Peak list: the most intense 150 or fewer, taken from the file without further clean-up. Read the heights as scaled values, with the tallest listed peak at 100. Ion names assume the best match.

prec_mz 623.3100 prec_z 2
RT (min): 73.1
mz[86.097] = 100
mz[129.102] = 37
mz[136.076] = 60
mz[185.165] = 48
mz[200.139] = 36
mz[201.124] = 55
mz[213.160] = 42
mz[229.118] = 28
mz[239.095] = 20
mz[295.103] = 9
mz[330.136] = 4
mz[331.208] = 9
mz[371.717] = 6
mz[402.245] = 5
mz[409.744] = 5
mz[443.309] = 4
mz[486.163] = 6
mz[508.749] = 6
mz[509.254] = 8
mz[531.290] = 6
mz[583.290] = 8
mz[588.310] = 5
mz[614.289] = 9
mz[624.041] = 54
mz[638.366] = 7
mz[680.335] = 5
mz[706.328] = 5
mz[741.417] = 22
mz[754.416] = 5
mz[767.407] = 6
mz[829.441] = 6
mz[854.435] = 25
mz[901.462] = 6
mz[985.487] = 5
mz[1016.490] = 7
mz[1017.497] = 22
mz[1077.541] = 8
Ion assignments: 86.097 -> Imm-L/I, 136.076 -> Imm-Y, 201.124 -> a2, 229.118 -> b2, 509.254 -> y8^2+, 638.366 -> y5, 767.407 -> y6, 854.435 -> y7, 1017.497 -> y8
Call: DIYSEVNHIR (fairly confident)
Elemental formula: C54H84N16O18
Calculated monoisotopic mass: 1244.6149 Da
Precursor mass error: -7.6 ppm
Share of listed intensity explained: 44%
Bonds covered: 4 of 9
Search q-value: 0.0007

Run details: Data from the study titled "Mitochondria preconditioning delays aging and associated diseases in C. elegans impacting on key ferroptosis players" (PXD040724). The material is from Caenorhabditis elegans. Sample conditions: material: whole worms; extract: tryptic digest of worm lysate. Protease for the digest: trypsin. Acquisition was done on Q Exactive.